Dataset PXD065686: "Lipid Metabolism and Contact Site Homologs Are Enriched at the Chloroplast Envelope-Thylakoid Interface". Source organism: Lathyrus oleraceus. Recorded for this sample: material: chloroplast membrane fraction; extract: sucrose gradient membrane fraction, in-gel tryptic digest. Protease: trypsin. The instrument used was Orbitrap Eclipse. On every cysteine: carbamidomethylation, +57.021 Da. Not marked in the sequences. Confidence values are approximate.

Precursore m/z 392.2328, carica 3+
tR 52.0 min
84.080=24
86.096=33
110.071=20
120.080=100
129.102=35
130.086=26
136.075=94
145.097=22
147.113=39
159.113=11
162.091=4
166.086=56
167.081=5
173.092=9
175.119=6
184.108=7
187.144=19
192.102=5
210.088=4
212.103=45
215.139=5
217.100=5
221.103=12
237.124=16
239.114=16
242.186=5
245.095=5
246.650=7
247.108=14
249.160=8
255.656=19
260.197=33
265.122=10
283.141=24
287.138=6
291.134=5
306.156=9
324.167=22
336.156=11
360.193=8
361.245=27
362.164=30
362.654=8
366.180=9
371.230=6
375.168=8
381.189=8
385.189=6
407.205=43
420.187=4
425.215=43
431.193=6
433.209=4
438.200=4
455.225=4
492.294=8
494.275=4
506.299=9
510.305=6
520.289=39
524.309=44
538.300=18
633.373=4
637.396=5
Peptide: SVHTLIYTLK
Reliability: very high
PTMs: none
Precursor mass error: +0.7 ppm
Share of listed intensity explained: 56%
Bond coverage: 7 of 9
Residues the ladder does not order: S1-H3
Peaks accounted for: 147.11 (y_1) | 260.20 (y_2) | 361.25 (y_3) | 524.31 (y_4) | 637.40 (y_5) | 324.17 (b_3) | 425.22 (b_4) | 538.30 (b_5) | 129.10 (y_1-H2O) | 130.09 (y_1-NH3) | 242.19 (y_2-H2O) | 506.30 (y_4-H2O) | 306.16 (b_3-H2O) | 407.21 (b_4-H2O) | 520.29 (b_5-H2O) | 633.37 (b_6-H2O) | 159.11 (a_2) | 510.31 (a_5) | 187.14 (int(TL-CO)) | 215.14 (int(TL)) | 221.10 (int(HT-H2O)) | 239.11 (int(HT)) | 84.08 (imm. K-NH3) | 86.10 (imm. L/I) | 110.07 (imm. H) | 136.08 (imm. Y)